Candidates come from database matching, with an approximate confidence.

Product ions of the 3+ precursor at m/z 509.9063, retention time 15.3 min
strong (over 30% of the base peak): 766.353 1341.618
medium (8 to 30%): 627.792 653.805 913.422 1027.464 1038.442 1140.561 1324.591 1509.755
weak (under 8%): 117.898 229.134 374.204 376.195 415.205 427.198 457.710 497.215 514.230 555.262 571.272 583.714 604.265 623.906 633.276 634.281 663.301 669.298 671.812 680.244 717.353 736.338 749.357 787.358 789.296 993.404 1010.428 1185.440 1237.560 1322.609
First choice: SVSNINFPNQDHR (99%)
Modified residues: none | Calculated mass: 1526.7226 Da | Mass error: -16.7 ppm | Matched intensity: 68% | Backbone bonds with an ion: 9 of 12 | Source protein: PH domain-containing protein (PDIGIT_LOCUS4831, A0A9W4UCK1) | Residues: 284-296 | Species: Periconia digitata | Precursor neutral mass: 1526.697 Da | Order not shown by the fragments: S1-V2, D11-R13
Ion assignments: [(1341.618, "y11"), (766.353, "y6"), (1140.561, "y9"), (1027.464, "y8"), (627.792, "y10++"), (1324.591, "y11-NH3"), (913.422, "y7"), (1237.560, "y10-NH3"), (1010.428, "y8-NH3"), (555.262, "y4"), (514.230, "y8++"), (427.198, "y3"), (669.298, "y5")]

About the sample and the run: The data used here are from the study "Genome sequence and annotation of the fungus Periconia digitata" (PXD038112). The biological source of the sample is Periconia digitata. Mycelium ground in liquid nitrogen, sequential Tris/NaCl/urea/guanidine extraction, reduction, alkylation, trypsin digestion, C18 cleanup; nanoUHPLC timsTOF Pro PASEF DDA, Aurora C18 column, 57 min gradient. For digestion, trypsin was used. Mass spectrometer used: timsTOF Pro.